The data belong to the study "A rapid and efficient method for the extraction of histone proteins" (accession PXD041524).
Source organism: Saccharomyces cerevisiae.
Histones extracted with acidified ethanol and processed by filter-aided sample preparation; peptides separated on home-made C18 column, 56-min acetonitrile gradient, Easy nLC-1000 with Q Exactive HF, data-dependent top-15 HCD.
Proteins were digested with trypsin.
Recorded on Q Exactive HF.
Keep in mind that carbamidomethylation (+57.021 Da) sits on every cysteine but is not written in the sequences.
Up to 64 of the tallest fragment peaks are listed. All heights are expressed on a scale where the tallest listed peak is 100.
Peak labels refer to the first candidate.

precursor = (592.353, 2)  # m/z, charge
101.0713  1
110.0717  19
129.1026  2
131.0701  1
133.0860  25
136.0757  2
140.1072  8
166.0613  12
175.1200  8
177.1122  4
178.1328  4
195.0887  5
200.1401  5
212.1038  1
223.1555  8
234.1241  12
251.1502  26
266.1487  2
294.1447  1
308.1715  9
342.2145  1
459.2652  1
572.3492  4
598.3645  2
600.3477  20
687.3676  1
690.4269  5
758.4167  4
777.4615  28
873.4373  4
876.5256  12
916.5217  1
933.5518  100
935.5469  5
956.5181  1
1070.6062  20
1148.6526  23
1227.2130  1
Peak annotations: y1 (175.1200), y4 (690.4269), y5 (777.4615), y6 (876.5256), y7 (933.5518), y8 (1070.6062), b2 (251.1502), b3 (308.1715), y2-NH3 (342.2145), y7-NH3 (916.5217), a2 (223.1555), HG internal (195.0887), H immonium (110.0717)
Peptide: LHGVSFK[Propionyl]K[Propionyl]R
Confidence: 0.90
Alternatives: none close
Formula: C55H90N16O13; Theoretical neutral mass: 1182.6873 Da; Share of listed intensity explained: 63%; Cleavages seen: 6 of 8; Observed mass: 1182.691 Da